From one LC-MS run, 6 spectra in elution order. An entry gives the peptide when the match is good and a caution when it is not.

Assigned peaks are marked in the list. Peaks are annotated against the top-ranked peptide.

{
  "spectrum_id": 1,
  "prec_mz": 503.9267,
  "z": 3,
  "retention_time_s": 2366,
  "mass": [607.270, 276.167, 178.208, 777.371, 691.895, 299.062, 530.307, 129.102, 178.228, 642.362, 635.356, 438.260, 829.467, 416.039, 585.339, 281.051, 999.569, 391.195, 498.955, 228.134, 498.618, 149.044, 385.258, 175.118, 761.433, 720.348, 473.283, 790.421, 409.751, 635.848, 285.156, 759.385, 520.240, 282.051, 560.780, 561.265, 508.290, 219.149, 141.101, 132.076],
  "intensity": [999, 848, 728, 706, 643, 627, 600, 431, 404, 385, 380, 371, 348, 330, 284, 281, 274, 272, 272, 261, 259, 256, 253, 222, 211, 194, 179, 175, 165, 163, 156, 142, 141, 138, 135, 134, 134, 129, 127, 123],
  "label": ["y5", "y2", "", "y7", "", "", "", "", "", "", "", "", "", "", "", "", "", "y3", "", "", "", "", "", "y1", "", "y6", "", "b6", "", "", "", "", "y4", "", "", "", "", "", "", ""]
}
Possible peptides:
1) KTNFK(+114.04)GLSEDTR | 95%
PTMs: a diglycine remnant of ubiquitin on K5
Matched intensity: 28%
Backbone bonds with an ion: 7 of 11
Source protein: PHD finger protein 6 (PHF6, Q8IWS0)
Residues whose order the peaks leave open: K1-K5

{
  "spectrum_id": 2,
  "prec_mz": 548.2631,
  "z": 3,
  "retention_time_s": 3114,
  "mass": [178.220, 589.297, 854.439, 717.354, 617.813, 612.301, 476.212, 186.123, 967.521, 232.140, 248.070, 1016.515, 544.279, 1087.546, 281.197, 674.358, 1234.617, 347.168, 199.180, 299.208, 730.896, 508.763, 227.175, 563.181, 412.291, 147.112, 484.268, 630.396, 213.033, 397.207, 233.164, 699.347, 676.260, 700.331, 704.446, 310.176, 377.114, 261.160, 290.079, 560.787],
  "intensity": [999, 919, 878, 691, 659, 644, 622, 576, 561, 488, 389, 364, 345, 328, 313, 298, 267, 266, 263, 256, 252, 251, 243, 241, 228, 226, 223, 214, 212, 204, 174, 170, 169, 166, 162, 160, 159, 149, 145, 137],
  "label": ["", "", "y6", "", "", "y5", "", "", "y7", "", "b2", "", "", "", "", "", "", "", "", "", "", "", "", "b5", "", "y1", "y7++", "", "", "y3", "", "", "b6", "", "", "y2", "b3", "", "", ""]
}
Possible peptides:
1) SC(+57.02)EADILK(+114.04)NTSYK | 99%
PTMs: carbamidomethylation on C2 and a diglycine remnant of ubiquitin on K8
Matched intensity: 27%
Backbone bonds with an ion: 9 of 12
Source protein: E3 ubiquitin-protein ligase DZIP3 (DZIP3, Q86Y13)
Residues whose order the peaks leave open: S1-C2, A4-D5, N9-T10

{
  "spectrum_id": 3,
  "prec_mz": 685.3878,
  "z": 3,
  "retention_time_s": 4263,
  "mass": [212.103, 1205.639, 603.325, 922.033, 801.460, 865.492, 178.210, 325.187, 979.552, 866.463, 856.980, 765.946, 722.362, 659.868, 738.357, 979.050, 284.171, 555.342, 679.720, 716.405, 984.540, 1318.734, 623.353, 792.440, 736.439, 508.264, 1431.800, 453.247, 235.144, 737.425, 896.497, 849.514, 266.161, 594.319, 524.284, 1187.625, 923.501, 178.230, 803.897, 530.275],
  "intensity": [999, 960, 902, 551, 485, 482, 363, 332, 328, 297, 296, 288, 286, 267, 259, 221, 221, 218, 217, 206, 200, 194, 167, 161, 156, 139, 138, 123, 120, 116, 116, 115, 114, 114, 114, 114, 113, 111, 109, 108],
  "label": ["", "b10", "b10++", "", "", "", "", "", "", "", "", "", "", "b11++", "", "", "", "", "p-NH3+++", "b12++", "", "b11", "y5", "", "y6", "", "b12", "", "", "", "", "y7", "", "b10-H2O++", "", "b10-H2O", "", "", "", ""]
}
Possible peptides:
1) GRNHPDFPKRLLTAYIR | 60%

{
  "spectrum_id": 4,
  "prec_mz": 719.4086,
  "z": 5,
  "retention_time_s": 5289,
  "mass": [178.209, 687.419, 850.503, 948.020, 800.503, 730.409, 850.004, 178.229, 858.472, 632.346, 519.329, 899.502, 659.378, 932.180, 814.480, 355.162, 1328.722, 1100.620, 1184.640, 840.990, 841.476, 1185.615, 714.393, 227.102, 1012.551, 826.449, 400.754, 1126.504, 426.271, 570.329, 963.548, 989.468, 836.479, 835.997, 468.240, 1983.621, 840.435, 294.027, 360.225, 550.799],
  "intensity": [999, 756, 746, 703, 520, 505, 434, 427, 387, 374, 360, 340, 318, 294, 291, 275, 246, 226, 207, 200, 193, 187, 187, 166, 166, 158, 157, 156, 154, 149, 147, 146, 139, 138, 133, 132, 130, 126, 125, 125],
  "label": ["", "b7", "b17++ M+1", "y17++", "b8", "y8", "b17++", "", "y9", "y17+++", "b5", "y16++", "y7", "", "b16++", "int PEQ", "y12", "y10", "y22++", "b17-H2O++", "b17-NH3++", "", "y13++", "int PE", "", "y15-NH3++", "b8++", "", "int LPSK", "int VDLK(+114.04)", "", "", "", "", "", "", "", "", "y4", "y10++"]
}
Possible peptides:
1) KPPPVPALPSKLPTFGAPEQLVDLK(+114.04)QAGLEAAAK | 90%
PTMs: a diglycine remnant of ubiquitin on K25
Matched intensity: 71%
Backbone bonds with an ion: 14 of 33
Source protein: E3 ubiquitin/ISG15 ligase TRIM25 (TRIM25, Q14258)
Residues whose order the peaks leave open: K1-V5, P6-A7, P9-L12, P13-G16, E19-L21, D23-L24, G28-E30, A31-K34

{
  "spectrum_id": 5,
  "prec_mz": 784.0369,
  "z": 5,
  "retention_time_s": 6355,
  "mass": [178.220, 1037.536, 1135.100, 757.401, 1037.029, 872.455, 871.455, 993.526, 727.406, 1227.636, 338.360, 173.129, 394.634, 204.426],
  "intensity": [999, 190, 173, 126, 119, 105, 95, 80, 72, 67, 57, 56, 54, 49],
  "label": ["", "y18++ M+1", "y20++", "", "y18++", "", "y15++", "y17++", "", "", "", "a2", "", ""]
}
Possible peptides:
1) TVALK(+114.04)GPVTNAAILLAPVSMLSSDFRPSLPLPHFNK | 60%

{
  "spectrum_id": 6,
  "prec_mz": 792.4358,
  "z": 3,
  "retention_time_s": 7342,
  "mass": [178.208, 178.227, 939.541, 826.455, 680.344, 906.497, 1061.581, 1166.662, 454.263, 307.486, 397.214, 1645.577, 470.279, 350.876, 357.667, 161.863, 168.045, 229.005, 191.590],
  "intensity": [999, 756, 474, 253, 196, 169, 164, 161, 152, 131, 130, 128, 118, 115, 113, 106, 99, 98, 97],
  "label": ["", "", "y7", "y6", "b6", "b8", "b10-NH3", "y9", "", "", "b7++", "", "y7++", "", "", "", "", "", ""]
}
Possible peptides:
1) HNLSEVLLATMNILFTQFKR | 90%
PTMs: none
Matched intensity: 37%
Backbone bonds with an ion: 6 of 19
Source protein: Nuclear pore complex protein Nup93 (NUP93, Q8N1F7)
Residues whose order the peaks leave open: H1-V6, A9-M11, N12-I13, F15-R20

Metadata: Sample organism: Homo sapiens. Sample details: strain: HEK293T; material: cells; genotype: mysterin RING finger mutant (H4014N) overexpression; extract: K-ε-GG ubiquitin remnant peptide enrichment. The proteins were cleaved with trypsin. The peptide ions were fragmented by HCD; the mass spectrometer was Orbitrap Fusion Lumos.